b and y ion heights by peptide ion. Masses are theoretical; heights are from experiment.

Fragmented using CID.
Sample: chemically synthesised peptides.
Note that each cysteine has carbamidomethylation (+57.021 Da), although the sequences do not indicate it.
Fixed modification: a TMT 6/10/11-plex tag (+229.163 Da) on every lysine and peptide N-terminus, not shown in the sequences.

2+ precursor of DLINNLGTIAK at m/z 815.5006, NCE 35
- mz 345.20 intens 580 <b1>
- mz 376.28 intens 690 <y1>
- mz 416.28 intens 30 <y6²⁺>
- mz 447.31 intens 680 <y2>
- mz 458.28 intens 580 <b2>
- mz 473.30 intens 70 <y7²⁺>
- mz 530.32 intens 70 <y8²⁺>
- mz 560.40 intens 360 <y3>
- mz 571.37 intens 730 <b3>
- mz 643.41 intens 60 <y10²⁺>
- mz 661.44 intens 180 <y4>
- mz 685.41 intens 510 <b4>
- mz 718.47 intens 1000 <y5>
- mz 799.45 intens 590 <b5>
- mz 831.55 intens 330 <y6>
- mz 912.54 intens 790 <b6>
- mz 945.59 intens 350 <y7>
- mz 969.56 intens 190 <b7>
- mz 1059.64 intens 980 <y8>
- mz 1070.60 intens 340 <b8>
- mz 1172.72 intens 300 <y9>
- mz 1183.69 intens 300 <b9>
- mz 1254.73 intens 410 <b10>
- mz 1285.80 intens 280 <y10>

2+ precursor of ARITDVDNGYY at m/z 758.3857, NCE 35
- mz 345.14 intens 60 <y2>
- mz 393.74 intens 250 <b5²⁺>
- mz 402.17 intens 10 <y3>
- mz 443.27 intens 30 <b6²⁺>
- mz 457.31 intens 20 <b2>
- mz 500.78 intens 1000 <b7²⁺>
- mz 516.21 intens 10 <y4>
- mz 557.81 intens 100 <b8²⁺>
- mz 570.39 intens 20 <b3>
- mz 586.32 intens 500 <b9²⁺>
- mz 631.24 intens 20 <y5>
- mz 667.85 intens 730 <b10²⁺>
- mz 671.44 intens 20 <b4>
- mz 730.30 intens 50 <y6>
- mz 786.47 intens 200 <b5>
- mz 845.33 intens 10 <y7>
- mz 885.54 intens 60 <b6>
- mz 1000.56 intens 140 <b7>
- mz 1114.61 intens 40 <b8>
- mz 1171.63 intens 140 <b9>
- mz 1334.69 intens 30 <b10>

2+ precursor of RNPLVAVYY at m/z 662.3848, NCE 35
- mz 345.14 intens 170 <y2>
- mz 355.73 intens 60 <b4²⁺>
- mz 386.27 intens 20 <b1>
- mz 405.26 intens 170 <b5²⁺>
- mz 440.78 intens 540 <b6²⁺>
- mz 490.32 intens 1000 <b7²⁺>
- mz 500.31 intens 50 <b2>
- mz 515.25 intens 20 <y4>
- mz 571.85 intens 800 <b8²⁺>
- mz 710.45 intens 40 <b4>
- mz 809.52 intens 130 <b5>
- mz 824.46 intens 30 <y7>
- mz 880.56 intens 170 <b6>
- mz 979.62 intens 370 <b7>
- mz 1142.69 intens 30 <b8>

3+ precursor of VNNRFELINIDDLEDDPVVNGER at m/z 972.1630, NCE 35
- mz 329.24 intens 40 <b1>
- mz 385.71 intens 40 <y7²⁺>
- mz 475.23 intens 70 <y4>
- mz 495.27 intens 20 <b6²⁺>
- mz 500.74 intens 20 <y9²⁺>
- mz 551.81 intens 40 <b7²⁺>
- mz 557.32 intens 20 <b3>
- mz 565.26 intens 30 <y10²⁺>
- mz 574.29 intens 50 <y5>
- mz 608.36 intens 50 <b8²⁺>
- mz 621.80 intens 10 <y11²⁺>
- mz 665.38 intens 190 <b9²⁺>
- mz 673.36 intens 30 <y6>
- mz 679.32 intens 30 <y12²⁺>
- mz 713.43 intens 50 <b4>
- mz 721.92 intens 50 <b10²⁺>
- mz 770.42 intens 950 <y7>
- mz 779.43 intens 420 <b11²⁺>
- mz 836.95 intens 830 <b12²⁺>
- mz 850.39 intens 20 <y15²⁺>
- mz 860.49 intens 50 <b5>
- mz 885.44 intens 290 <y8>
- mz 893.49 intens 150 <b13²⁺>
- mz 906.93 intens 70 <y16²⁺>
- mz 958.01 intens 150 <b14²⁺>
- mz 963.48 intens 150 <y17²⁺>
- mz 989.54 intens 30 <b6>
- mz 1000.47 intens 120 <y9>
- mz 1015.52 intens 320 <b15²⁺>
- mz 1028.00 intens 30 <y18²⁺>
- mz 1073.04 intens 1000 <b16²⁺>
- mz 1101.53 intens 40 <y19²⁺>
- mz 1102.62 intens 60 <b7>
- mz 1129.51 intens 80 <y10>
- mz 1171.10 intens 60 <b18²⁺>
- mz 1179.58 intens 40 <y20²⁺>
- mz 1215.70 intens 70 <b8>
- mz 1220.63 intens 60 <b19²⁺>
- mz 1236.60 intens 30 <y21²⁺>
- mz 1242.60 intens 180 <y11>
- mz 1277.65 intens 40 <b20²⁺>
- mz 1293.63 intens 60 <y22²⁺>
- mz 1306.16 intens 30 <b21²⁺>
- mz 1329.75 intens 30 <b9>
- mz 1357.62 intens 130 <y12>
- mz 1370.69 intens 80 <b22²⁺>
- mz 1442.83 intens 10 <b10>
- mz 1472.65 intens 50 <y13>
- mz 1557.86 intens 20 <b11>
- mz 1585.73 intens 30 <y14>
- mz 1699.78 intens 30 <y15>
- mz 1785.97 intens 40 <b13>
- mz 1925.95 intens 10 <y17>

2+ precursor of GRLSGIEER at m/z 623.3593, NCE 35
- mz 175.12 intens 40 <y1>
- mz 287.19 intens 50 <b1>
- mz 304.16 intens 650 <y2>
- mz 322.21 intens 30 <b4²⁺>
- mz 345.67 intens 40 <y6²⁺>
- mz 402.22 intens 20 <y7²⁺>
- mz 407.26 intens 10 <b6²⁺>
- mz 433.20 intens 20 <y3>
- mz 443.29 intens 90 <b2>
- mz 471.78 intens 110 <b7²⁺>
- mz 480.27 intens 30 <y8²⁺>
- mz 536.30 intens 250 <b8²⁺>
- mz 546.29 intens 90 <y4>
- mz 556.38 intens 50 <b3>
- mz 603.31 intens 60 <y5>
- mz 643.41 intens 30 <b4>
- mz 690.34 intens 50 <y6>
- mz 700.43 intens 30 <b5>
- mz 803.43 intens 110 <y7>
- mz 813.51 intens 70 <b6>
- mz 942.56 intens 1000 <b7>
- mz 1071.60 intens 550 <b8>

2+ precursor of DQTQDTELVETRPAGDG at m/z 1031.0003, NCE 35
- mz 345.20 intens 60 <b1>
- mz 416.18 intens 20 <y5>
- mz 473.26 intens 40 <b2>
- mz 572.28 intens 30 <y6>
- mz 574.30 intens 40 <b3>
- mz 673.33 intens 200 <y7>
- mz 702.36 intens 50 <b4>
- mz 744.35 intens 20 <y14²⁺>
- mz 794.88 intens 20 <y15²⁺>
- mz 802.37 intens 120 <y8>
- mz 817.39 intens 350 <b5>
- mz 823.42 intens 150 <b12²⁺>
- mz 871.94 intens 30 <b13²⁺>
- mz 901.44 intens 80 <y9>
- mz 907.46 intens 20 <b14²⁺>
- mz 918.44 intens 40 <b6>
- mz 935.97 intens 40 <b15²⁺>
- mz 993.48 intens 1000 <b16²⁺>
- mz 1014.52 intens 170 <y10>
- mz 1047.48 intens 80 <b7>
- mz 1143.56 intens 30 <y11>
- mz 1160.56 intens 80 <b8>
- mz 1244.61 intens 200 <y12>
- mz 1259.63 intens 70 <b9>
- mz 1359.64 intens 30 <y13>
- mz 1388.67 intens 120 <b10>
- mz 1487.70 intens 10 <y14>
- mz 1489.72 intens 20 <b11>
- mz 1588.74 intens 20 <y15>
- mz 1716.80 intens 30 <y16>

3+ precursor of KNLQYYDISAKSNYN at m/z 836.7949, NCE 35
- mz 351.24 intens 56 <b2²⁺>
- mz 407.78 intens 99 <b3²⁺>
- mz 463.25 intens 14 <y6²⁺>
- mz 553.34 intens 183 <b5²⁺>
- mz 587.43 intens 28 <b1>
- mz 620.82 intens 56 <y9²⁺>
- mz 634.87 intens 113 <b6²⁺>
- mz 692.39 intens 1000 <b7²⁺>
- mz 701.47 intens 56 <b2>
- mz 702.35 intens 14 <y10²⁺>
- mz 748.93 intens 465 <b8²⁺>
- mz 783.89 intens 408 <y11²⁺>
- mz 814.56 intens 42 <b3>
- mz 854.46 intens 155 <y5>
- mz 925.49 intens 197 <y6>
- mz 942.61 intens 127 <b4>
- mz 1006.59 intens 211 <b11²⁺>
- mz 1012.53 intens 451 <y7>
- mz 1050.11 intens 56 <b12²⁺>
- mz 1105.68 intens 70 <b5>
- mz 1107.13 intens 113 <b13²⁺>
- mz 1125.61 intens 310 <y8>
- mz 1188.66 intens 14 <b14²⁺>
- mz 1240.64 intens 155 <y9>
- mz 1268.74 intens 42 <b6>
- mz 1383.77 intens 99 <b7>
- mz 1403.70 intens 85 <y10>
- mz 1496.85 intens 42 <b8>
- mz 1566.76 intens 42 <y11>

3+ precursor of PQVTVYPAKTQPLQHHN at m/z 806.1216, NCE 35
- mz 270.12 intens 70 <y2>
- mz 373.19 intens 10 <y6²⁺>
- mz 407.18 intens 60 <y3>
- mz 455.28 intens 50 <b2>
- mz 535.24 intens 20 <y4>
- mz 554.35 intens 50 <b3>
- mz 648.32 intens 40 <y5>
- mz 655.40 intens 50 <b4>
- mz 666.37 intens 20 <y9²⁺>
- mz 701.89 intens 140 <y10²⁺>
- mz 721.94 intens 240 <b9²⁺>
- mz 745.37 intens 170 <y6>
- mz 750.42 intens 120 <y11²⁺>
- mz 754.47 intens 190 <b5>
- mz 772.47 intens 180 <b10²⁺>
- mz 831.95 intens 30 <y12²⁺>
- mz 836.50 intens 690 <b11²⁺>
- mz 873.43 intens 30 <y7>
- mz 881.48 intens 30 <y13²⁺>
- mz 885.02 intens 10 <b12²⁺>
- mz 917.53 intens 130 <b6>
- mz 932.01 intens 60 <y14²⁺>
- mz 941.56 intens 320 <b13²⁺>
- mz 974.48 intens 50 <y8>
- mz 981.54 intens 20 <y15²⁺>
- mz 1005.59 intens 1000 <b14²⁺>
- mz 1014.58 intens 60 <b7>
- mz 1074.12 intens 880 <b15²⁺>
- mz 1085.62 intens 80 <b8>
- mz 1499.83 intens 20 <y11>

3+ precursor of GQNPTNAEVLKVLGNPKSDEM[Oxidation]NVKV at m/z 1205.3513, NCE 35
- mz 475.34 intens 77 <y2>
- mz 529.29 intens 154 <b3>
- mz 805.97 intens 231 <b11²⁺>
- mz 810.96 intens 77 <y10²⁺>
- mz 841.44 intens 154 <b6>
- mz 855.50 intens 231 <b12²⁺>
- mz 896.49 intens 77 <y12²⁺>
- mz 912.47 intens 615 <b7>
- mz 940.55 intens 231 <b14²⁺>
- mz 953.03 intens 77 <y13²⁺>
- mz 964.53 intens 154 <y6>
- mz 997.58 intens 615 <b15²⁺>
- mz 1041.52 intens 231 <b8>
- mz 1046.10 intens 77 <b16²⁺>
- mz 1079.56 intens 77 <y7>
- mz 1140.58 intens 231 <b9>
- mz 1166.59 intens 385 <y8>
- mz 1224.73 intens 154 <b17²⁺>
- mz 1253.67 intens 154 <b10>
- mz 1325.76 intens 1000 <b19²⁺>
- mz 1390.28 intens 77 <b20²⁺>
- mz 1543.38 intens 231 <y22²⁺>
- mz 1570.35 intens 154 <b23²⁺>
- mz 1610.93 intens 77 <b11>
- mz 1620.90 intens 154 <y10>
- mz 1791.97 intens 77 <y12>
- mz 1823.08 intens 77 <b13>

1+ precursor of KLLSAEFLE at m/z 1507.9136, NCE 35
- mz 587.43 intens 230 <b1>
- mz 700.51 intens 140 <b2>
- mz 813.60 intens 240 <b3>
- mz 900.63 intens 200 <b4>
- mz 971.67 intens 240 <b5>
- mz 1100.71 intens 660 <b6>
- mz 1247.78 intens 760 <b7>
- mz 1360.86 intens 1000 <b8>

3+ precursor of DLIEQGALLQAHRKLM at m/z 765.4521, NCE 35
- mz 345.20 intens 250 <b1>
- mz 458.28 intens 94 <b2>
- mz 556.83 intens 31 <y7²⁺>
- mz 571.37 intens 125 <b3>
- mz 613.37 intens 31 <y8²⁺>
- mz 620.40 intens 62 <y3>
- mz 669.92 intens 62 <y9²⁺>
- mz 700.41 intens 406 <b4>
- mz 705.43 intens 62 <y10²⁺>
- mz 733.95 intens 594 <y11²⁺>
- mz 776.50 intens 31 <y4>
- mz 797.97 intens 188 <y12²⁺>
- mz 828.47 intens 62 <b5>
- mz 837.98 intens 94 <b13²⁺>
- mz 862.50 intens 188 <y13²⁺>
- mz 885.49 intens 62 <b6>
- mz 913.56 intens 94 <y5>
- mz 919.04 intens 188 <y14²⁺>
- mz 956.53 intens 156 <b7>
- mz 975.58 intens 344 <y15²⁺>
- mz 984.60 intens 62 <y6>
- mz 1069.61 intens 1000 <b8>
- mz 1112.66 intens 31 <y7>
- mz 1182.69 intens 31 <b9>

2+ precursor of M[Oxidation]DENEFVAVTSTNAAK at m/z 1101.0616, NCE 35
- mz 376.28 intens 210 <y1>
- mz 377.21 intens 50 <b1>
- mz 447.31 intens 180 <y2>
- mz 492.23 intens 90 <b2>
- mz 518.35 intens 140 <y3>
- mz 621.28 intens 50 <b3>
- mz 632.39 intens 150 <y4>
- mz 733.44 intens 170 <y5>
- mz 735.32 intens 50 <b4>
- mz 820.47 intens 400 <y6>
- mz 864.36 intens 170 <b5>
- mz 921.52 intens 1000 <y7>
- mz 1011.43 intens 280 <b6>
- mz 1020.59 intens 470 <y8>
- mz 1091.63 intens 360 <y9>
- mz 1110.50 intens 150 <b7>
- mz 1181.53 intens 270 <b8>
- mz 1190.69 intens 320 <y10>
- mz 1280.60 intens 370 <b9>
- mz 1337.76 intens 390 <y11>
- mz 1381.65 intens 70 <b10>
- mz 1466.81 intens 90 <y12>
- mz 1468.68 intens 20 <b11>
- mz 1569.73 intens 20 <b12>
- mz 1580.85 intens 140 <y13>
- mz 1683.77 intens 40 <b13>
- mz 1709.89 intens 240 <y14>
- mz 1754.81 intens 50 <b14>
- mz 1824.92 intens 80 <y15>
- mz 1825.85 intens 110 <b15>